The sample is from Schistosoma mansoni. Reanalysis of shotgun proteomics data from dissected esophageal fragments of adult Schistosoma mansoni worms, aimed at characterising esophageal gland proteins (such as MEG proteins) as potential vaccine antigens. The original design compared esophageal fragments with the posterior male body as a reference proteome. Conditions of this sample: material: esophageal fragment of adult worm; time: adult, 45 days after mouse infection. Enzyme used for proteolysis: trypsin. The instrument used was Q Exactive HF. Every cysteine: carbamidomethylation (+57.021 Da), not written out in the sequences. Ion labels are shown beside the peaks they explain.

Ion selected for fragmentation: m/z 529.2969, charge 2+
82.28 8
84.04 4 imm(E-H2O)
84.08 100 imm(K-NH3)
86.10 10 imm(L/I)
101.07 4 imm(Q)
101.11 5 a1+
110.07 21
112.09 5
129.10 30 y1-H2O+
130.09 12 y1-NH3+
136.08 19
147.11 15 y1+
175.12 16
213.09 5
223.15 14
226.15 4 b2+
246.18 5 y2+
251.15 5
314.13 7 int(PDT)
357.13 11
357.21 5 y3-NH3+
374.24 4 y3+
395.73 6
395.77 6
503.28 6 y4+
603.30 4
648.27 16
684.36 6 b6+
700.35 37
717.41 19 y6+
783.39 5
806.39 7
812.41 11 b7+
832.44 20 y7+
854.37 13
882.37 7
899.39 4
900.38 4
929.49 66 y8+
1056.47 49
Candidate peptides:
#1 KPDTIEQVK (confidence 99%)
Formula: C46H80N12O16
Monoisotopic mass: 1056.5815 Da
Matched intensity: 56%
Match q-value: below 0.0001
From protein: Ovule protein (G4V6T7)
Residues: 23-31
Observed mass: 1056.579 Da
Stretches of unproven order: T4-I5